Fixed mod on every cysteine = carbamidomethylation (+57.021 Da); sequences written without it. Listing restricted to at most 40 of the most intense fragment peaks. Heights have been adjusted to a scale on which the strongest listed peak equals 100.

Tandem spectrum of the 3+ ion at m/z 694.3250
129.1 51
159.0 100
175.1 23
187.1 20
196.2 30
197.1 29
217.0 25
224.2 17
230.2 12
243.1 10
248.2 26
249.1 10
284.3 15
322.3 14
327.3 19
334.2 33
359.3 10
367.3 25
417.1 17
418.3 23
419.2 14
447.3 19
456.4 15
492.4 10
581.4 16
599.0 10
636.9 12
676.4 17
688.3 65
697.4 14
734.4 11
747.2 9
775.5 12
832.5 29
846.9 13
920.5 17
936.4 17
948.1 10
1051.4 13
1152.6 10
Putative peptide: SVTGEDVDM[Oxidation]VSLGGPEAHHK
Confidence in the match: probable, 90%
Other contenders: none in contention
Modifications: oxidation on M9
Mass error: +0.0 ppm
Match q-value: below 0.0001
Protein's organism: Mycolicibacterium smegmatis
Neutral mass: 2079.953 Da
Order not fixed by the main ion series: S1-V2, G4-D6, D8-L12, G14-E16, A17-H18, H19-K20
Peak annotations:
- y1-H2O+, 129.1
- a2+, 159.0
- b2+, 187.1
- y2+, 284.3
- b4-H2O+, 327.3
- y4+, 492.4
- y17+++, 599.0
- b7+, 688.3
- y13++, 697.4
- y14++, 747.2
- y7+, 775.5
- y8+, 832.5
- y18++, 948.1

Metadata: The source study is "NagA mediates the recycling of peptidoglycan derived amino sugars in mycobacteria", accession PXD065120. The sample was prepared from Mycolicibacterium smegmatis. The sample: material: whole cells; medium: Middlebrook 7H9; time: mid-exponential phase (OD600 0.8); genotype: wild type. Peptides were produced with trypsin as the protease. MS used: Orbitrap Fusion. Fragment tolerance: 0.5 m/z.